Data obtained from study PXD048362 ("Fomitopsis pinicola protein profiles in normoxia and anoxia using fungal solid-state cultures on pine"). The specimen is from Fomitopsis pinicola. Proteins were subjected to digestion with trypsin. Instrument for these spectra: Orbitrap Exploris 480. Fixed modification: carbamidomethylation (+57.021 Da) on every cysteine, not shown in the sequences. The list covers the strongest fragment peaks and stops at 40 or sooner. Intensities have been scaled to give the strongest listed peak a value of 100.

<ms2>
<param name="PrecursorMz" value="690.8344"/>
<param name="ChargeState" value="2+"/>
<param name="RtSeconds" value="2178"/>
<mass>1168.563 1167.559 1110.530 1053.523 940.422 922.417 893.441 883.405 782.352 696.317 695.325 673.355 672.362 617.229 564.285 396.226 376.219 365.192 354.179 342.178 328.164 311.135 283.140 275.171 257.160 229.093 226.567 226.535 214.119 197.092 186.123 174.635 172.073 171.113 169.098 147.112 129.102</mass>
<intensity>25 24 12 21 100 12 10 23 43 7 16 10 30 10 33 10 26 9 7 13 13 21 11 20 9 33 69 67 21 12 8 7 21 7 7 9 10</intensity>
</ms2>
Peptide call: VNGGLGTSMGMTGAK
Assignment confidence: 99%
Mods: none
Chemical formula: C55H97N17O20S2
Theoretical neutral mass: 1379.6537 Da
Mass error: +0.4 ppm
Precursor neutral mass: 1379.654 Da
Residues whose order the peaks leave open: V1-N2, G10-M11, G13-A14
Peaks accounted for: 129.102 (y(1)-H2O); 147.112 (y(1)); 171.113 (internal GL); 172.073 (internal NG); 186.123 (a(2)); 197.092 (b(2)-NH3); 214.119 (b(2)); 229.093 (internal NGG); 257.160 (y(3)-H2O); 275.171 (y(3)); 311.135 (b(4)-NH3); 328.164 (b(4)); 342.178 (internal NGGL); 376.219 (y(4)); 564.285 (y(6)); 695.325 (y(7)); 782.352 (y(8)); 883.405 (y(9)); 922.417 (y(10)-H2O); 940.422 (y(10)); 1053.523 (y(11)); 1110.530 (y(12)); 1167.559 (y(13)); 1168.563 (y(13) isotope)